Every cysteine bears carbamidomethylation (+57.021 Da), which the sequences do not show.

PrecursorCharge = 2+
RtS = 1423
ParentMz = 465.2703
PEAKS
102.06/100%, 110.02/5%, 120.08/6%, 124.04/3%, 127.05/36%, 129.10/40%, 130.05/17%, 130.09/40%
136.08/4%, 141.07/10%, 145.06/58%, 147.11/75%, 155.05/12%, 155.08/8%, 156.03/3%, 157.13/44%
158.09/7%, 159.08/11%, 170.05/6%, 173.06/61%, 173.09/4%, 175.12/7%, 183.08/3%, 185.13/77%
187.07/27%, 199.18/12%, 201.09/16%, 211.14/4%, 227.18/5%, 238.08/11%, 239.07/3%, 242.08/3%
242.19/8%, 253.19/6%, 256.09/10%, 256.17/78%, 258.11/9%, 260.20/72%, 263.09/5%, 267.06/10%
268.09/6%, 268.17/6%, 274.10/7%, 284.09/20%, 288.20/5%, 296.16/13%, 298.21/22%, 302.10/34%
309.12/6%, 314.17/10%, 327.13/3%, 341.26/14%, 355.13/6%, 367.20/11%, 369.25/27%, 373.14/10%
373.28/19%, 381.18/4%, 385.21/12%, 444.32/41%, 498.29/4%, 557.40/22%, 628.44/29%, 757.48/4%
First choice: DGEAIAIIK, 0.99
Modified residues: none | Calculated mass: 928.5229 Da | Precursor error: +3.3 ppm | Intensity explained: 82% | Bond coverage: 7 of 8 | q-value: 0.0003 | Residues the ladder does not order: D1-G2
What each peak is: 147.11 -> y1; 260.20 -> y2; 373.28 -> y3; 444.32 -> y4; 557.40 -> y5; 628.44 -> y6; 757.48 -> y7; 173.06 -> b2; 302.10 -> b3; 373.14 -> b4; 129.10 -> y1-H2O; 130.09 -> y1-NH3; 242.19 -> y2-H2O; 155.05 -> b2-H2O; 284.09 -> b3-H2O; 355.13 -> b4-H2O; 145.06 -> a2; 274.10 -> a3; 157.13 -> internal-AI-CO; 159.08 -> internal-GE-CO; 173.09 -> internal-EA-CO; 183.08 -> internal-EA-H2O; 185.13 -> internal-AI; 187.07 -> internal-GE; 199.18 -> internal-II-CO; 201.09 -> internal-EA; 227.18 -> internal-II; 256.17 -> internal-AIA; 258.11 -> internal-GEA; 296.16 -> internal-EAI-H2O; 298.21 -> internal-IAI; 314.17 -> internal-EAI; 369.25 -> internal-AIAI; 385.21 -> internal-EAIA; 102.06 -> imm(E)

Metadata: The proteins had been digested by trypsin. MS/MS acquired on Q Exactive.